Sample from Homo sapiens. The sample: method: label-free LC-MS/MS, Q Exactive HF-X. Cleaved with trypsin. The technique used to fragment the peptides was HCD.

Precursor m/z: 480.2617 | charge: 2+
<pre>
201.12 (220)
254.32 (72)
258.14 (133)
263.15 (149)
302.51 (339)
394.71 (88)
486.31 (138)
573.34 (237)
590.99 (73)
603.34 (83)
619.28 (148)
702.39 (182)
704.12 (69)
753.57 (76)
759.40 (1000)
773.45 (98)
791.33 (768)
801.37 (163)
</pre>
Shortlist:
- SLGESPTLR (prob. 0.99)
Modifications: none
Calculated monoisotopic mass: 958.5084 Da
Precursor error: +0.5 ppm
Matched intensity: 47%
Backbone bonds with an ion: 4 of 8
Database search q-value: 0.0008
From protein: Semaphorin-6A (SEMA6A, Q9H2E6)
Position in protein: 200-208
Species: Homo sapiens
Precursor neutral mass: 958.509 Da
Order not shown by the fragments: S1-L2, P6-R9
Fragment ions: 201.12 -> b2; 258.14 -> b3; 486.31 -> y4; 573.34 -> y5; 702.39 -> y6; 759.40 -> y7